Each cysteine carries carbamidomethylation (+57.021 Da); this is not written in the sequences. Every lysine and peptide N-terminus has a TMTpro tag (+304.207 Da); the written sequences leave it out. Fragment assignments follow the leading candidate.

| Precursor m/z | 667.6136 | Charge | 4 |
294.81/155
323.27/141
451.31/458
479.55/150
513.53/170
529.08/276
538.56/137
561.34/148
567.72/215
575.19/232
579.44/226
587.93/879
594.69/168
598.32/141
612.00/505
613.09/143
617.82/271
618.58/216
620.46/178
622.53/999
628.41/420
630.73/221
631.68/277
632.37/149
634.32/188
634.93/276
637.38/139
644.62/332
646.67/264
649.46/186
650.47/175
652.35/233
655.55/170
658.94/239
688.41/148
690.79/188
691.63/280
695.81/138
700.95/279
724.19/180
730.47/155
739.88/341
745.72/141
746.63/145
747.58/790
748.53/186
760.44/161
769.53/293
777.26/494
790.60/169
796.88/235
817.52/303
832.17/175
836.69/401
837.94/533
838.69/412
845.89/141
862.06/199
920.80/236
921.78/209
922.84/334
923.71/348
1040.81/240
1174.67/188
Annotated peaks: 451.31 y1 +K; 294.81 y2++ +H; 760.44 y4 +GD; 1174.67 y7 +PWM; 587.93 y7++; 644.62 y8++ +I; 700.95 y9++ +L; 769.53 y10++ +H; 513.53 y10+++; 862.06 y12++ +GQ; 575.19 y12+++; 617.82 y13+++ +Q; 688.41 b4; 817.52 b5 +E; 634.32 b9++; 690.79 b10++ +L; 747.58 b11++ +I; 1040.81 b16++; 739.88 b17+++ +H
Top hit: ALAQEQGQHLIPWMGDHK
Est. probability: 99%
Lower-ranked matches: none
Mass error: +0.2 ppm; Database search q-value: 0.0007; Protein's organism: Homo sapiens; Residues whose order the peaks leave open: A1-Q4, G7-Q8, P12-M14, G15-D16

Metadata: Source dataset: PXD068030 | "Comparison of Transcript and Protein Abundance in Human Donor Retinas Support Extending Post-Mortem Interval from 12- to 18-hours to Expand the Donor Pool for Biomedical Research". Material from Homo sapiens was analysed. The sample: material: retina (macular punch inferior to fovea); mixed in multiplex: post-mortem interval 12 h and 18 h, 7 donors; fraction: high pH fraction 31% acetonitrile. Enzyme used for proteolysis: trypsin. Instrument = Orbitrap Eclipse; fragmentation = CID. Expect fragment mass errors of up to 0.5 m/z.